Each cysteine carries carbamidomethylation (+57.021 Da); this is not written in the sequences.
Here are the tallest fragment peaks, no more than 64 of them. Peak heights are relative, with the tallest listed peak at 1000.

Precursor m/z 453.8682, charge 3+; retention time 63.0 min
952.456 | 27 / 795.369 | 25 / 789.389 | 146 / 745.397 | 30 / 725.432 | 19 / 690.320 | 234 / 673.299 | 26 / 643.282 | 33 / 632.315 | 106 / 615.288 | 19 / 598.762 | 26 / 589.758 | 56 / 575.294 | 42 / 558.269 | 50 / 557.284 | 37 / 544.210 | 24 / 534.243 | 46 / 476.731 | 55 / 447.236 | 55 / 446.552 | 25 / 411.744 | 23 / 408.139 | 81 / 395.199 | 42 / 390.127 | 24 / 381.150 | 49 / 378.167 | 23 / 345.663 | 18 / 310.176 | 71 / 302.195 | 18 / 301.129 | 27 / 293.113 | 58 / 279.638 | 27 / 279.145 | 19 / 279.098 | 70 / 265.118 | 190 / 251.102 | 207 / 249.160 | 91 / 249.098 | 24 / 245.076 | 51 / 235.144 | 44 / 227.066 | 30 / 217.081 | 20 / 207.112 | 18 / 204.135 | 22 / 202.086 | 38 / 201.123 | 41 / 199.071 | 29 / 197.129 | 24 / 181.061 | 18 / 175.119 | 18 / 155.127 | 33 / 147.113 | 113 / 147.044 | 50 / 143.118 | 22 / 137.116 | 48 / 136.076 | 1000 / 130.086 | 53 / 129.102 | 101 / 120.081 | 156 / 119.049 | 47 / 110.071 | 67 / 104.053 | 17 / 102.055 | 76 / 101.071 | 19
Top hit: YEDYVDQHYK (firm, 99%)
Explained intensity: 75% | Backbone bonds with an ion: 9 of 9 | From protein: Intraflagellar transport protein 172 homolog (IFT172, Q9UG01) | Residues: 1388-1397
Peak identities:
952.456 | 27 "y7" / 795.369 | 25 "?" / 789.389 | 146 "y6" / 745.397 | 30 "?" / 725.432 | 19 "?" / 690.320 | 234 "y5" / 673.299 | 26 "y5-NH3" / 643.282 | 33 "?" / 632.315 | 106 "?" / 615.288 | 19 "?" / 598.762 | 26 "y9(2+)" / 589.758 | 56 "y9-H2O(2+)" / 575.294 | 42 "y4" / 558.269 | 50 "y4-NH3" / 557.284 | 37 "y4-H2O" / 544.210 | 24 "?" / 534.243 | 46 "y8(2+)" / 476.731 | 55 "y7(2+)" / 447.236 | 55 "y3" / 446.552 | 25 "?" / 411.744 | 23 "?" / 408.139 | 81 "b3" / 395.199 | 42 "y6(2+)" / 390.127 | 24 "b3-H2O" / 381.150 | 49 "int(DQH)" / 378.167 | 23 "int(DYV)" / 345.663 | 18 "y5(2+)" / 310.176 | 71 "y2" / 302.195 | 18 "?" / 301.129 | 27 "int(HY)" / 293.113 | 58 "b2" / 279.638 | 27 "y4-NH3(2+)" / 279.145 | 19 "?" / 279.098 | 70 "int(DY)" / 265.118 | 190 "a2" / 251.102 | 207 "int(DY-CO)" / 249.160 | 91 "?" / 249.098 | 24 "?" / 245.076 | 51 "int(ED)" / 235.144 | 44 "?" / 227.066 | 30 "int(ED-H2O)" / 217.081 | 20 "int(ED-CO)" / 207.112 | 18 "?" / 204.135 | 22 "?" / 202.086 | 38 "?" / 201.123 | 41 "?" / 199.071 | 29 "?" / 197.129 | 24 "?" / 181.061 | 18 "?" / 175.119 | 18 "?" / 155.127 | 33 "?" / 147.113 | 113 "y1" / 147.044 | 50 "?" / 143.118 | 22 "?" / 137.116 | 48 "?" / 136.076 | 1000 "imm Y" / 130.086 | 53 "y1-NH3" / 129.102 | 101 "y1-H2O" / 120.081 | 156 "?" / 119.049 | 47 "?" / 110.071 | 67 "imm H" / 104.053 | 17 "?" / 102.055 | 76 "imm E" / 101.071 | 19 "imm Q"

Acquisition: Biological source: Homo sapiens. Sample details: material: prostate tissue, FFPE radical prostatectomy; extract: whole cell protein extract, FASP digest; method: super-SILAC spike-in, SAX fractionation, Q Exactive. The enzyme used for digestion was trypsin. Note that fragmentation was by HCD.